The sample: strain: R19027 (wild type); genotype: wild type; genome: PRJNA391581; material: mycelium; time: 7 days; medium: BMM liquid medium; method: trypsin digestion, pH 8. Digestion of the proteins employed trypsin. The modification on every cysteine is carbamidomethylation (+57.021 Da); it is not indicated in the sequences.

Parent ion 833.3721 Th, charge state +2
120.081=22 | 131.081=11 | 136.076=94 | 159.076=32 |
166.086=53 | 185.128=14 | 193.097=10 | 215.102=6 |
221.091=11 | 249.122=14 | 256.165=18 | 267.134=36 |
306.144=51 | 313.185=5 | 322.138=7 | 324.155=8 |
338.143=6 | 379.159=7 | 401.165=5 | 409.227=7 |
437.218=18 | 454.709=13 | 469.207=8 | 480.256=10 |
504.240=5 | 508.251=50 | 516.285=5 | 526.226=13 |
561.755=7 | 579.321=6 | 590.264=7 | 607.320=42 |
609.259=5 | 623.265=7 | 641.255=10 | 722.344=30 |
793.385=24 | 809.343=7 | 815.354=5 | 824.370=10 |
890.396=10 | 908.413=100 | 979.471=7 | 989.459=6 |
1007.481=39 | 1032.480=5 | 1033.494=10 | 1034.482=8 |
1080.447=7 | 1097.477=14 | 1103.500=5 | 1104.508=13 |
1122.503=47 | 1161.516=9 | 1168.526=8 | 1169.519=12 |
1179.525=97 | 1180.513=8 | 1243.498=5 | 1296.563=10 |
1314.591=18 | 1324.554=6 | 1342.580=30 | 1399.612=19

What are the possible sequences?
VAEHAVDADVDGYGTF
Certainty: high, 99%

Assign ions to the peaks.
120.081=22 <imm F> | 131.081=11 <internal GT-CO> | 136.076=94 <imm Y> | 159.076=32 <internal GT> |
166.086=53 <y1> | 185.128=14 <?> | 193.097=10 <internal GY-CO> | 215.102=6 <internal VD> |
221.091=11 <internal GY> | 249.122=14 <y2-H2O> | 256.165=18 <?> | 267.134=36 <y2> |
306.144=51 <y3-H2O> | 313.185=5 <?> | 322.138=7 <internal YGT> | 324.155=8 <y3> |
338.143=6 <internal AEH> | 379.159=7 <internal GYGT> | 401.165=5 <internal VDAD> | 409.227=7 <?> |
437.218=18 <b4> | 454.709=13 <b9++> | 469.207=8 <y4-H2O> | 480.256=10 <a5> |
504.240=5 <b10++> | 508.251=50 <b5> | 516.285=5 <?> | 526.226=13 <y5-H2O> |
561.755=7 <b11++> | 579.321=6 <a6> | 590.264=7 <b12++> | 607.320=42 <b6> |
609.259=5 <?> | 623.265=7 <?> | 641.255=10 <y6-H2O> | 722.344=30 <b7> |
793.385=24 <b8> | 809.343=7 <?> | 815.354=5 <?> | 824.370=10 <prec-H2O++> |
890.396=10 <b9-H2O> | 908.413=100 <b9> | 979.471=7 <?> | 989.459=6 <b10-H2O> |
1007.481=39 <b10> | 1032.480=5 <?> | 1033.494=10 <?> | 1034.482=8 <?> |
1080.447=7 <?> | 1097.477=14 <?> | 1103.500=5 <?> | 1104.508=13 <?> |
1122.503=47 <b11> | 1161.516=9 <b12-H2O> | 1168.526=8 <?> | 1169.519=12 <?> |
1179.525=97 <b12> | 1180.513=8 <?> | 1243.498=5 <?> | 1296.563=10 <?> |
1314.591=18 <a13> | 1324.554=6 <?> | 1342.580=30 <b13> | 1399.612=19 <b14>

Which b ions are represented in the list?
b4, b5, b6, b7, b8, b9, b10, b11, b12, b13 and b14.

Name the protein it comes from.
Uncharacterized protein (SMACR_03236, A0A8S9A1E8), residues 264 to 279.

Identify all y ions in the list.
y1, y2 and y3.